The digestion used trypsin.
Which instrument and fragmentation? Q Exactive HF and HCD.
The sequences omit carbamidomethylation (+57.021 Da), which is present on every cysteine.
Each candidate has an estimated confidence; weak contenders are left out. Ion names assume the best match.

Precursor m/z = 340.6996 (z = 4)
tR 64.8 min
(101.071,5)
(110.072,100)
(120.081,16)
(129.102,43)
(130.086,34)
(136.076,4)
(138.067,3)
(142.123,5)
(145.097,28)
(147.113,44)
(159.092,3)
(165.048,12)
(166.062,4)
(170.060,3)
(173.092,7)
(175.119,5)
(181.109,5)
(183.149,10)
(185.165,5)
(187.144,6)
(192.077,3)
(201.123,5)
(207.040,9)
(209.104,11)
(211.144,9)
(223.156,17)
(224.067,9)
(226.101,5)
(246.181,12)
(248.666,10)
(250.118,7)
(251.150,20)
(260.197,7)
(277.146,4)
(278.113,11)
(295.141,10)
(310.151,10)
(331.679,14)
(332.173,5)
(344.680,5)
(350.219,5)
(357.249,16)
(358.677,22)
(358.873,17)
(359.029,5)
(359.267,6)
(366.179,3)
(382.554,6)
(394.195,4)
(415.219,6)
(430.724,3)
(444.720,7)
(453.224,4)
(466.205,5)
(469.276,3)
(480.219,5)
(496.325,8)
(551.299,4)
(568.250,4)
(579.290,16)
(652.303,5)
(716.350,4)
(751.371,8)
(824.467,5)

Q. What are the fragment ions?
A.
110.072 imm(H)
129.102 y1-H2O
130.086 y1-NH3
147.113 y1
187.144 a2
246.181 y2
248.666 y4^2
310.151 internal TAH
350.219 internal VHI
358.873 y9^3
359.267 y3
366.179 internal HLD
382.554 y10^3
466.205 internal DNVH
469.276 y8^2
480.219 internal HLDN
496.325 y4
824.467 y7

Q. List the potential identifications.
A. LTAHLDNVHIVK
Estimated probability: 0.99